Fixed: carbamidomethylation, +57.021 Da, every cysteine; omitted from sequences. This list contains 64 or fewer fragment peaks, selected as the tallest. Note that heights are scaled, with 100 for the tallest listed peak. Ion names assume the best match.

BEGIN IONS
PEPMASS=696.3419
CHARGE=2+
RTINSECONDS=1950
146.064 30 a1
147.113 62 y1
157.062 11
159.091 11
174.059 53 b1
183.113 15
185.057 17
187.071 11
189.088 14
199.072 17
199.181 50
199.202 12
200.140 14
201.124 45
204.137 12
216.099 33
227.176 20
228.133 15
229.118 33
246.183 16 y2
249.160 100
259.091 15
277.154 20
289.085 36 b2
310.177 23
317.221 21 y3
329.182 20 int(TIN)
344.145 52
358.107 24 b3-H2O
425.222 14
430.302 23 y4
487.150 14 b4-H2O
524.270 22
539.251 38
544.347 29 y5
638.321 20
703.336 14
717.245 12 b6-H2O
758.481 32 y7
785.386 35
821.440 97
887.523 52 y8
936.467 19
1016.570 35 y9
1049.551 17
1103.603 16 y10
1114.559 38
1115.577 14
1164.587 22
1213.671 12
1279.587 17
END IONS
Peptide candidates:
  [Acetyl]-MDSEETINLAVK (prob. 0.99)
Formula: C58H98N14O23S
Theoretical neutral mass: 1390.6650 Da
Precursor mass error: +3.1 ppm
Bond coverage: 10 of 11
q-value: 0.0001
Order taken from the database: T6-I7
Likely co-fragmented peptide: IDDLDPSIFETK/2 at m/z 696.85, with b2 229.118, b3 344.145, y4 524.270, y7 821.440, y8 936.467, y9 1049.551, y10 1164.587

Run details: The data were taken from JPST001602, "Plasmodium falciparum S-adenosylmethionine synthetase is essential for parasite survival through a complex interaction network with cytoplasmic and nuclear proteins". The sample: organism: Plasmodium falciparum; strain: NF54; extract: streptavidin pull-down of biotinylated proteins; method: nanoLC-MS/MS Orbitrap Exploris 480 DDA positive mode. The protein sample was treated with trypsin for digestion. Ion dissociation was performed by HCD.